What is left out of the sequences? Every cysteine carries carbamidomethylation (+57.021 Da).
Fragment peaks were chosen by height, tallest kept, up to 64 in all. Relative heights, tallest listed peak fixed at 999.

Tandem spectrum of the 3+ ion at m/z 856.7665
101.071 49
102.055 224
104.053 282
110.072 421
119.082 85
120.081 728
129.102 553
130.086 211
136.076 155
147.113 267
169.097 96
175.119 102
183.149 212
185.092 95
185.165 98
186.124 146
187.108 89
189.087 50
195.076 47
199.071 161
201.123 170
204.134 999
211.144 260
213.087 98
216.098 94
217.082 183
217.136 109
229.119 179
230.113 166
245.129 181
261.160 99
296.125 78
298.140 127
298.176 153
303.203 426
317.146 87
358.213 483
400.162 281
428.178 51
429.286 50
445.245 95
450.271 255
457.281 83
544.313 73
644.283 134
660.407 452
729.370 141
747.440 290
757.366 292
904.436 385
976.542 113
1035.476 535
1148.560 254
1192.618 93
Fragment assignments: 204.134 y2+ | 120.081 imm(F) | 129.102 y1-H2O+ | 1035.476 b8+ | 358.213 int(PFI) | 660.407 y6+ | 303.203 y3+ | 110.072 imm(H) | 904.436 b7+ | 757.366 b6+ | 747.440 y7+ | 104.053 imm(M) | 400.162 b3+ | 147.113 y1+ | 211.144 int(PL) | 450.271 y4+ | 1148.560 b9+ | 102.055 imm(E) | 183.149 int(PL-CO) | 130.086 y1-NH3+ | 217.082 int(ES) | 245.129 int(PF) | 229.119 int(VE) | 201.123 int(VE-CO) | 230.113 int(TQ) | 199.071 int(ES-H2O) | 298.176 int(SPL) | 186.124 y2-H2O+ | 729.370 a6+ | 644.283 b5+ | 976.542 y9+ | 261.160 int(FI) | 185.092 int(SP) | 445.245 int(SPLF) | 216.098 int(QS) | 1192.618 y11+ | 187.108 y2-NH3+ | 317.146 int(TQS) | 457.281 int(PLFV) | 189.087 int(ES-CO) | 101.071 imm(Q)
ID: FDHPFIFMIVESETQSPLFVGK
Conf.: very strong, 99%
PTMs: none; Elemental formula: C122H178N26O33S; Theoretical neutral mass: 2567.2770 Da; Error: +0.2 ppm; Matched intensity: 90%; Species: Rattus norvegicus

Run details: Biological source: Rattus norvegicus. Experimental condition: method: nanoLC-MS/MS, data-dependent acquisition, label-free. The digesting enzyme was trypsin.